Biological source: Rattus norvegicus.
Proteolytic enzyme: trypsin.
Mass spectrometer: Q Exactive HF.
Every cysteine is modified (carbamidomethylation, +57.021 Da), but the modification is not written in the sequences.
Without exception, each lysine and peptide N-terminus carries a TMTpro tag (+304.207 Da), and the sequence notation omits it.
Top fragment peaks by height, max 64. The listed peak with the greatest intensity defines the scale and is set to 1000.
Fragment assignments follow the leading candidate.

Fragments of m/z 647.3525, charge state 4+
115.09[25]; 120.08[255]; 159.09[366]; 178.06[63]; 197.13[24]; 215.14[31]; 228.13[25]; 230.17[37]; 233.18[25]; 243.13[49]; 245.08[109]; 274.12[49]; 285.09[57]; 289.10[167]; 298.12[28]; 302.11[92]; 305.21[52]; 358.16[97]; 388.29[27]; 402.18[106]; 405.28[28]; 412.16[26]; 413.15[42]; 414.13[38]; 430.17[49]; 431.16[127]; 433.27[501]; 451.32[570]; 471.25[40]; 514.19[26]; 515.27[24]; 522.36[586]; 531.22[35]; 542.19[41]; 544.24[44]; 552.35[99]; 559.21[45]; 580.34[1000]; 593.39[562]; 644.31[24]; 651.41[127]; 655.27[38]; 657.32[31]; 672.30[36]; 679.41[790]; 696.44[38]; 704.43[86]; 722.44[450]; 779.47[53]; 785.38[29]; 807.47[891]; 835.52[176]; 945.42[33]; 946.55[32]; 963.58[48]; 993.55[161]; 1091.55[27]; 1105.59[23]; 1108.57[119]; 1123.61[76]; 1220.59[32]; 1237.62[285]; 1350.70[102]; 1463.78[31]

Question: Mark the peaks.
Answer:
imm F 120.08
imm W 159.09
internal EL-CO 215.14
internal VQ 228.13
internal EL 243.13
internal DE 245.08
internal LC 274.12
internal CQ 289.10
internal WD 302.11
whole tag 305.21
internal DEL 358.16
internal LCQ 402.18
a1 405.28
internal WDE-H2O 413.15
internal QWD 430.17
internal WDE 431.16
b1 433.27
y1 451.32
internal DELL 471.25
internal LLCQ 515.27
y2 522.36
internal CQLE 531.22
internal WDEL 544.24
a2 552.35
internal QWDE 559.21
b2 580.34
y3 593.39
a3 651.41
b3 679.41
y4-H2O 704.43
y4 722.44
a4 779.47
b4 807.47
y5 835.52
y6-NH3 946.55
y6 963.58
b5 993.55
b6-NH3 1091.55
b6 1108.57
y7 1123.61
b7-NH3 1220.59
b7 1237.62
b8 1350.70
b9 1463.78

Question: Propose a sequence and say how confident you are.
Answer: QFVQWDELLCQLEAAK [confident, 99%]

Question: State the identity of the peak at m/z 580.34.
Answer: At m/z 580.34: b2, corresponding to the first 2 residues (QF), charge 1+.

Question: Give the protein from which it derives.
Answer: Dynactin 3-like 1 (Dctn3, A0A8I6ACK1), residues 214 to 229.

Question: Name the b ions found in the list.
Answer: b1, b2, b3, b4, b5, b6, b7, b8 and b9.